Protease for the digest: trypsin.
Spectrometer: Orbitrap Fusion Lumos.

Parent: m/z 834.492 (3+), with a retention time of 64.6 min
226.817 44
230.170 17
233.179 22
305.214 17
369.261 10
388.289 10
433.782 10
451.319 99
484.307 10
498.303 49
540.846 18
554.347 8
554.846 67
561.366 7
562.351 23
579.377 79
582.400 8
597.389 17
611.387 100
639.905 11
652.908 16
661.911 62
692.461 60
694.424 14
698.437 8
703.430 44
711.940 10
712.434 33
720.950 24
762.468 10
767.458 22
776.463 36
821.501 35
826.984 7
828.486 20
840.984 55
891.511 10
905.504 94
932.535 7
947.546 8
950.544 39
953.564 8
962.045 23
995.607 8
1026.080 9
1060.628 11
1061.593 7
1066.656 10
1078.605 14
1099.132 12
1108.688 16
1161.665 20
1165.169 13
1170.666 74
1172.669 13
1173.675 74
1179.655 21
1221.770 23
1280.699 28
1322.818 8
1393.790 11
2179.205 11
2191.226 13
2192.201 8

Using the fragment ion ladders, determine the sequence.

The 3+ precursor ion, m/z 834.492, has neutral mass 2500.454 Da.

The y ladder begins at 19.018 (water plus a proton) and is read from the C-terminus:
y1 451.319: +432.301 = K(+304.21)
y2 579.377: +128.058 = Q
y3 692.461: +113.084 = L/I
y4 821.501: +129.040 = E
y5 950.544: +129.043 = E
y6 1078.605: +128.061 = Q
y7 1179.655: +101.050 = T
y8 1280.699: +101.044 = T
y9 1393.790: +113.091 = L/I
Gap from the last y ion to MH+: 1107.67 = unidentified residues

b series, read from the N-terminus, starting from a proton (1.007):
b(n) 995.607: +994.600 = unidentified residues
b(n) 1108.688: +113.081 = L/I
b(n) 1221.770: +113.082 = L/I
b(n) 1322.818: +101.048 = T

That gives (994.600 Da)LLTTQEELQK[TMTpro]; these steps do not settle the rest. Leu and Ile weigh the same, so both are written L.

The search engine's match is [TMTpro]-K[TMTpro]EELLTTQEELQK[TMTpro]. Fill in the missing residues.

The gap of 994.600 is [TMTpro]-K[TMTpro]EE, calculated 994.594.
Total: 2500.457 Da calculated, 2500.454 Da from the precursor.

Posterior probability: 99%
Peak labels: [(611.39, "b(5)++"), (451.32, "y(1)"), (905.50, "b(10)++"), (579.38, "y(2)"), (554.85, "b(4)++"), (661.91, "b(6)++"), (692.46, "y(3)"), (840.98, "b(9)++"), (498.30, "b(3)++"), (703.43, "b(7)-H2O++"), (950.54, "y(5)"), (776.46, "b(8)++"), (821.50, "y(4)"), (712.43, "b(7)++"), (1280.70, "y(8)"), (962.05, "b(11)++"), (1221.77, "b(5)"), (562.35, "y(2)-NH3"), (767.46, "b(8)-H2O++"), (1179.66, "y(7)"), (828.49, "precursor-H2O+++"), (305.21, "intact tag"), (1108.69, "b(4)"), (652.91, "b(6)-H2O++"), (1078.61, "y(6)"), (1393.79, "y(9)"), (433.78, "b(2)++"), (369.26, "b(1)++"), (1026.08, "b(12)++"), (995.61, "b(3)"), (1322.82, "b(6)"), (561.37, "y(2)-H2O"), (932.54, "y(5)-H2O")]